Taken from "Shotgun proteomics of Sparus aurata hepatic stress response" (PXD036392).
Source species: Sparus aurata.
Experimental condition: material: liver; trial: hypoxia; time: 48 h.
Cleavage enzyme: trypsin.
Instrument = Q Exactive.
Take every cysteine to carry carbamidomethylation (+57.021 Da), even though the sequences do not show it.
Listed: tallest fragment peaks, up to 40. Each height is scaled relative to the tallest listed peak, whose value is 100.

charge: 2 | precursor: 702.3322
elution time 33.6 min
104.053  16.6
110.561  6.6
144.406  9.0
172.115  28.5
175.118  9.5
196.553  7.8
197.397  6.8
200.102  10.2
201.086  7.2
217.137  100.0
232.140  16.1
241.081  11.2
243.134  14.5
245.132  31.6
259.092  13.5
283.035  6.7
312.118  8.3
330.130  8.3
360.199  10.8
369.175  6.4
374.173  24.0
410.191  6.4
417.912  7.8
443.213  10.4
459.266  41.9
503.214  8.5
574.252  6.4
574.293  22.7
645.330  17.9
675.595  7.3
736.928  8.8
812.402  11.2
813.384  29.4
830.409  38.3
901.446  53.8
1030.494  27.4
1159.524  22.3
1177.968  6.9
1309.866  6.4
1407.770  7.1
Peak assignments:
175.118	y(1)
232.140	y(2)
360.199	y(3)
459.266	y(4)
574.293	y(5)
645.330	y(6)
830.409	y(8)
901.446	y(9)
1030.494	y(10)
1159.524	y(11)
245.132	b(2)
374.173	b(3)
503.214	b(4)
574.252	b(5)
812.402	y(8)-H2O
813.384	y(8)-NH3
217.137	a(2)
200.102	AQ internal
201.086	EA internal
241.081	EE-H2O internal
243.134	LE internal
259.092	EE internal
312.118	EEA-H2O internal
330.130	EEA internal
443.213	LEEA internal
104.053	imm(M)
Sequence: MLEEAQGADVQGR (confidence 99%)
PTMs: none; Theoretical neutral mass: 1402.6511 Da; Matched intensity: 82%; Backbone bonds with an ion: 10 of 12; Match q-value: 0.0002